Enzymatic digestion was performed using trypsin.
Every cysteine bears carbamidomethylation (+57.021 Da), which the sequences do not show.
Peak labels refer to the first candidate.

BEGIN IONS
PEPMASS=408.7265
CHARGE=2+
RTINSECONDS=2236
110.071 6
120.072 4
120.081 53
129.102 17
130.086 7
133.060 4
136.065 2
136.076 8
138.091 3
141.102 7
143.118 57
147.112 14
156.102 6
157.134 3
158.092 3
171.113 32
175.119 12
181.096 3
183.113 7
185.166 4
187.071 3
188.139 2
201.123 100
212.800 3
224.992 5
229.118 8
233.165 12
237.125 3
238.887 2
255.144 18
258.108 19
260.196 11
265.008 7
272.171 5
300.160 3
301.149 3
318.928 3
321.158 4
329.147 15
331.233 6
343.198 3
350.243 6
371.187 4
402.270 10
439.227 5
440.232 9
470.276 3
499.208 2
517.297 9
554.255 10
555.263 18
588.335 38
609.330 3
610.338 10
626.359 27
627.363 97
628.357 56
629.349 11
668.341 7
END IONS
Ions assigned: 147.112 y1 +K | 260.196 y2 +I | 331.233 y3 +A | 402.270 y4 +A | 517.297 y5 +D | 588.335 y6 +A | 229.118 b2 +DL | 129.102 y1-H2O | 130.086 y1-NH3 | 201.123 a2 | 258.108 internal ADA | 329.147 internal ADAA
Proposed sequence: DLADAAIK (firm)
Molecular formula: C35H61N9O13
Precursor mass error: -0.5 ppm
Cleavages seen: 6 of 7
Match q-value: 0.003
Order not shown by the fragments: D1-L2